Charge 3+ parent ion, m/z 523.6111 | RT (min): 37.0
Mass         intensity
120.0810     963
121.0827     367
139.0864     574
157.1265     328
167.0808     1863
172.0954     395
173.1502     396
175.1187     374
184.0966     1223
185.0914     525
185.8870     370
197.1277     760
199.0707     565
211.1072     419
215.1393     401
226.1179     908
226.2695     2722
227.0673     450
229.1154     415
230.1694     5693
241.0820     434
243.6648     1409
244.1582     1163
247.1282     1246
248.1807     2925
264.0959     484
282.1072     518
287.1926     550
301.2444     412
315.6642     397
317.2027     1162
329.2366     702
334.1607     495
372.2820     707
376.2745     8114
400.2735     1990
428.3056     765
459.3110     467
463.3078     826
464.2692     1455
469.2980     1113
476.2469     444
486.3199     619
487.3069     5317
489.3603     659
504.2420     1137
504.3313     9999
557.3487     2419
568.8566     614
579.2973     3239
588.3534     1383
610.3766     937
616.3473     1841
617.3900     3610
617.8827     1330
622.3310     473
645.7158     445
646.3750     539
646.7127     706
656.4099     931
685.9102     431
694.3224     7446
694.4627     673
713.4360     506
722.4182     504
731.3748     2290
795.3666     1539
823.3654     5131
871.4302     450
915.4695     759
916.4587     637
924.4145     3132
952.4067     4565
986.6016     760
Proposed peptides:
1) (tmt)-SFDDEEIQK(tmt) (high)
Modified residues: a TMT 6/10/11-plex tag on the N-terminus and a TMT 6/10/11-plex tag on K9
Formula: C63[13C]8H111N13[15N]2O24
Mass error: -1.3 ppm
Share of listed intensity explained: 53%
Bond coverage: 8 of 8
From protein: A-kinase anchor protein 8 (AKAP8, O43823)
Residues: 399-407
Measured neutral mass: 1567.811 Da
Annotation: 504.3313: y(2); 376.2745: y(1); 694.3224: b(4); 230.1694: cleaved tag; 487.3069: y(2)-NH3; 823.3654: b(5); 952.4067: b(6); 579.2973: b(3); 924.4145: a(6); 795.3666: a(5); 464.2692: b(2); 244.1582: y(2)-NH3++; 317.2027: b(1); 120.0810: imm(F); 486.3199: y(2)-H2O

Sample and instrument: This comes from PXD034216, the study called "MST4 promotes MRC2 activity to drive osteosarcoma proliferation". Species of origin: Homo sapiens. Experimental condition: strain: SaOS-2; material: osteosarcoma cells; tmt mix: MST4 overexpression and empty vector control, three replicates each. Protease used: trypsin. Spectra from Orbitrap Fusion, fragmentation method HCD.